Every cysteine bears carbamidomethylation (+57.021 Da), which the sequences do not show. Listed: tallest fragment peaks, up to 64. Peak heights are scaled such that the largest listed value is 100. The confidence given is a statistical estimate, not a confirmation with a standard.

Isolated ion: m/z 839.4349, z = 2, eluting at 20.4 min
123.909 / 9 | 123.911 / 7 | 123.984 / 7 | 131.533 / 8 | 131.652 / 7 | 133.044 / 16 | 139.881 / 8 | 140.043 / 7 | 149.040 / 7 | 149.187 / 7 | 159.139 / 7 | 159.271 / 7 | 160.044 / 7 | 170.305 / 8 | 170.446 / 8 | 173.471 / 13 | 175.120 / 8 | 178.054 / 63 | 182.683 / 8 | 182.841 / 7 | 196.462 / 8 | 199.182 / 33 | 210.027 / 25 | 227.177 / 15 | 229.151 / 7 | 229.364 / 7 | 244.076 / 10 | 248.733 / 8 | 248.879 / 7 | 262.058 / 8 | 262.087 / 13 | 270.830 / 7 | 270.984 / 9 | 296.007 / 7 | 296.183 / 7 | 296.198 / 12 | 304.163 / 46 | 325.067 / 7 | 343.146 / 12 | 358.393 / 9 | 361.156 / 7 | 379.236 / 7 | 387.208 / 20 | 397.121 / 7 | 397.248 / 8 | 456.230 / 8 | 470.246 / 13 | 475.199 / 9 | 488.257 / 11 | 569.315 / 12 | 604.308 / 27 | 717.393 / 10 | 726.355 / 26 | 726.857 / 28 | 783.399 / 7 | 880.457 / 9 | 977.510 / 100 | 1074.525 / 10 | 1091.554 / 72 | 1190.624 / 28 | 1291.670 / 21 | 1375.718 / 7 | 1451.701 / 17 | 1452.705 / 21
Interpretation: LICTVNPYIGKDER
Certainty: confident, 99%
Precursor mass error: -0.2 ppm
Neutral mass: 1676.855 Da
Order not fixed by the main ion series: G10-D12
Labelled peaks:
123.909 / 9 "unknown" | 123.911 / 7 "unknown" | 123.984 / 7 "unknown" | 131.533 / 8 "unknown" | 131.652 / 7 "unknown" | 133.044 / 16 "C(cam) immonium" | 139.881 / 8 "unknown" | 140.043 / 7 "unknown" | 149.040 / 7 "unknown" | 149.187 / 7 "unknown" | 159.139 / 7 "unknown" | 159.271 / 7 "unknown" | 160.044 / 7 "unknown" | 170.305 / 8 "unknown" | 170.446 / 8 "unknown" | 173.471 / 13 "unknown" | 175.120 / 8 "y1+" | 178.054 / 63 "unknown" | 182.683 / 8 "unknown" | 182.841 / 7 "unknown" | 196.462 / 8 "unknown" | 199.182 / 33 "a2+" | 210.027 / 25 "unknown" | 227.177 / 15 "b2+" | 229.151 / 7 "unknown" | 229.364 / 7 "unknown" | 244.076 / 10 "CT-H2O internal" | 248.733 / 8 "unknown" | 248.879 / 7 "unknown" | 262.058 / 8 "unknown" | 262.087 / 13 "CT internal" | 270.830 / 7 "unknown" | 270.984 / 9 "unknown" | 296.007 / 7 "unknown" | 296.183 / 7 "unknown" | 296.198 / 12 "unknown" | 304.163 / 46 "y2+" | 325.067 / 7 "unknown" | 343.146 / 12 "CTV-H2O internal" | 358.393 / 9 "unknown" | 361.156 / 7 "CTV internal" | 379.236 / 7 "unknown" | 387.208 / 20 "b3+" | 397.121 / 7 "unknown" | 397.248 / 8 "unknown" | 456.230 / 8 "unknown" | 470.246 / 13 "b4-H2O+" | 475.199 / 9 "CTVN internal" | 488.257 / 11 "b4+" | 569.315 / 12 "b5-H2O+" | 604.308 / 27 "y5+" | 717.393 / 10 "y6+" | 726.355 / 26 "y12++" | 726.857 / 28 "y12++ isotope" | 783.399 / 7 "unknown" | 880.457 / 9 "y7+" | 977.510 / 100 "y8+" | 1074.525 / 10 "y9-NH3+" | 1091.554 / 72 "y9+" | 1190.624 / 28 "y10+" | 1291.670 / 21 "y11+" | 1375.718 / 7 "unknown" | 1451.701 / 17 "y12+" | 1452.705 / 21 "y12+ isotope"

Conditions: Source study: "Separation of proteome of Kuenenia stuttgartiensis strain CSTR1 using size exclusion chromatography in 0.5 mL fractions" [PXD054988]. This one is from Candidatus Kuenenia stuttgartensis. Conditions of this sample: run type: fraction series; strain: CSTR1; material: cell extract; extract: size exclusion fraction F17 (0.5 mL); fraction: F17. Proteolysis was carried out with trypsin. Spectra from Orbitrap Fusion, fragmentation method HCD.